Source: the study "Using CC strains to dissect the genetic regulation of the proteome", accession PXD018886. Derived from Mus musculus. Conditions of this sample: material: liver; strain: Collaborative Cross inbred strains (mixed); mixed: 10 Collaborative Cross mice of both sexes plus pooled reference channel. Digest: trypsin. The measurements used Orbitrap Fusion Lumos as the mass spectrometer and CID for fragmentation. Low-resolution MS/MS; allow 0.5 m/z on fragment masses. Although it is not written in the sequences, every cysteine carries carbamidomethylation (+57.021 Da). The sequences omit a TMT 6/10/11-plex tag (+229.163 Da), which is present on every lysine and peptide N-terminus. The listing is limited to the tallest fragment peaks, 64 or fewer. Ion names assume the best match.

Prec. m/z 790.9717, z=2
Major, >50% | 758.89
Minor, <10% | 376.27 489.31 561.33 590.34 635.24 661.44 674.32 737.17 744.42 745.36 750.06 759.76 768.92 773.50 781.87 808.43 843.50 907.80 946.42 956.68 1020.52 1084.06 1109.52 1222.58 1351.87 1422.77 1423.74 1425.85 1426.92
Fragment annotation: 376.27 y1 +K, 489.31 y2 +L, 590.34 y3 +T, 661.44 y4 +A, 561.33 b3 +TTE, 674.32 b4 +L, 773.50 b5 +V, 781.87 parent-18^2
Peptide: TTELVM(ox)ATLK, 90%
Chemical formula: C64[13C]8H127N13[15N]2O21S
Precursor mass error: +1.8 ppm
Bond coverage: 7 of 9
Protein: Ubiquinol-cytochrome-c reductase complex assembly factor 3 (Uqcc3, Q8K2T4)
Location: 56-65
Species: Mus musculus
Neutral mass: 1579.929 Da
Order not shown by the fragments: T1-E3